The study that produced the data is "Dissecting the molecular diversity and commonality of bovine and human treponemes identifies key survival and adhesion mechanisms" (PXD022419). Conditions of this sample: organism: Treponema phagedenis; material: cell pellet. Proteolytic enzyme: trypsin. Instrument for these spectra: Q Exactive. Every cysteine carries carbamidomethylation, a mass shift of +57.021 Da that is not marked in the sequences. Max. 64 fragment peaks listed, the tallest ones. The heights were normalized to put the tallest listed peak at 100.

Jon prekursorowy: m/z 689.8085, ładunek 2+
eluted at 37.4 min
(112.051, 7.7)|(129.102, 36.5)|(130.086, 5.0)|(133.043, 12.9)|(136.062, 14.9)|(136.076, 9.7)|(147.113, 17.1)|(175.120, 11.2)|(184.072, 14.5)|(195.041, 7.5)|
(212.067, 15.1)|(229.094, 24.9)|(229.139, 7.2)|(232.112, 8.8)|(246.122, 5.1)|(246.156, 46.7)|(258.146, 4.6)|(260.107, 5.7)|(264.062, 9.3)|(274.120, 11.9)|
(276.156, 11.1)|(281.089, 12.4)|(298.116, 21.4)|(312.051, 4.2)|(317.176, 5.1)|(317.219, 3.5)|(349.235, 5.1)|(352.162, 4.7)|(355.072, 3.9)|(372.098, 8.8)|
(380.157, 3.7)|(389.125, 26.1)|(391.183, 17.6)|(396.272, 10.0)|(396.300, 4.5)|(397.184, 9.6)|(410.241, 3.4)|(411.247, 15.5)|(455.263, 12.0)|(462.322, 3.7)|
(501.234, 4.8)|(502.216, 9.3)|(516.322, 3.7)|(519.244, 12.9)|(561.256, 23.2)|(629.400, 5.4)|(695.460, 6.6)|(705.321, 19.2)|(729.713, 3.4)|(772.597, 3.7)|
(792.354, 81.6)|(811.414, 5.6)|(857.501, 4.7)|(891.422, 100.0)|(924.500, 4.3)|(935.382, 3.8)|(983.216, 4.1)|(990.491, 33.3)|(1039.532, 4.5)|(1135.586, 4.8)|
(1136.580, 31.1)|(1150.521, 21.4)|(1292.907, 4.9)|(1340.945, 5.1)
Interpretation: NNCVVSWQDEK (99%)
Modified residues: only the fixed ones
Chemical formula: C57H87N17O21S
Monoisotopic mass: 1377.5983 Da
Precursor mass error: +3.0 ppm
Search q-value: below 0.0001
Neutral mass: 1377.602 Da
Order not fixed by the main ion series: none
Labelled peaks:
129.10 → y1-H2O
130.09 → y1-NH3
133.04 → imm(C(cam))
147.11 → y1
212.07 → b2-NH3
229.09 → b2
232.11 → int(CV-CO)
258.15 → y2-H2O
260.11 → int(CV)
274.12 → int(SW)
276.16 → y2
372.10 → b3-NH3
389.13 → b3
391.18 → y3
501.23 → y4-H2O
502.22 → y4-NH3
519.24 → y4
705.32 → y5
792.35 → y6
891.42 → y7
990.49 → y8
1150.52 → y9